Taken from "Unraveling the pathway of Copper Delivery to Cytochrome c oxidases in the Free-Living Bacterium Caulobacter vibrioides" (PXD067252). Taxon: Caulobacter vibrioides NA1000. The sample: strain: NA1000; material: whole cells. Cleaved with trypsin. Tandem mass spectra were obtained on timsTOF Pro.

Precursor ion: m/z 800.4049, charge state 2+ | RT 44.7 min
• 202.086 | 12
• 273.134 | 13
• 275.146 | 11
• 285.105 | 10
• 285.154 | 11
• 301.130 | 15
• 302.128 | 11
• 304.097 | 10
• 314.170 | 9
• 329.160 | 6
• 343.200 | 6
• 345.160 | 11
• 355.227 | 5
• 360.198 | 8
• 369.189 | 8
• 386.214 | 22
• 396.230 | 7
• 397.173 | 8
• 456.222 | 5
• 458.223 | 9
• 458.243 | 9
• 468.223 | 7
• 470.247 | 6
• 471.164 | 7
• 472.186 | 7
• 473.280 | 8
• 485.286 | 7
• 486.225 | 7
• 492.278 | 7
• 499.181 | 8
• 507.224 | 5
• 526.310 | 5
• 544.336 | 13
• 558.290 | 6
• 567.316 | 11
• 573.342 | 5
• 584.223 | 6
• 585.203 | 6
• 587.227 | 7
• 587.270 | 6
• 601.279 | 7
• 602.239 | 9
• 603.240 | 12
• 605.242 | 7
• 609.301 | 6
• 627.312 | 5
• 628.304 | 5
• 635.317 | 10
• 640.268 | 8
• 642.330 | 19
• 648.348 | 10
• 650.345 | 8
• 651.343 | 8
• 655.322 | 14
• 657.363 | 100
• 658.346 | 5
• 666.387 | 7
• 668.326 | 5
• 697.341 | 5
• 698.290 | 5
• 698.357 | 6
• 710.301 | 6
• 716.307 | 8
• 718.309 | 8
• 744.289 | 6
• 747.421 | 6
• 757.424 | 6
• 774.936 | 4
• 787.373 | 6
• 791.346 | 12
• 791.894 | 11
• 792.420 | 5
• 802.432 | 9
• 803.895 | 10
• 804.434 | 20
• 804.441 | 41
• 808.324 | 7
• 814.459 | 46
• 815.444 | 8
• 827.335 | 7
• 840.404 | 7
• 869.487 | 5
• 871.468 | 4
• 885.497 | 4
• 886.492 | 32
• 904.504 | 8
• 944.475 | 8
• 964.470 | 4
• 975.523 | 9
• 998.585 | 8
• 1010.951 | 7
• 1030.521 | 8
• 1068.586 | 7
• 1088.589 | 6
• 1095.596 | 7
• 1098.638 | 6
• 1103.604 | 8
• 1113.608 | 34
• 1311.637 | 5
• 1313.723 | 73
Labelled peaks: 360.198 [y3]; 473.280 [y4]; 757.424 [y7]; 814.459 [y8]; 885.497 [y9]; 998.585 [y10]; 1113.608 [y11]; 650.345 [y12++]; 301.130 [b2]; 602.239 [b4]; 1311.637 [b12]; 1095.596 [y11-H2O]; 584.223 [b4-H2O]; 585.203 [b4-NH3]; 698.290 [b5-NH3]; 273.134 [a2]; 791.894 [prec-NH3++]
Candidate peptides:
  NWWDLAGVNALANR | 0.99
Theoretical neutral mass: 1598.7954 Da
Backbone bonds with an ion: 9 of 13
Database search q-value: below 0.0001
Organism: Caulobacter vibrioides
Looks chimeric with: WTPLEAVGVYVPGGR (2+, m/z 800.93): 386.214 [y4]; 485.286 [y5]; 627.312 [b5]; 648.348 [y6]; 698.357 [b6]; 747.421 [y7]; 804.441 [y8]; 1313.723 [y13]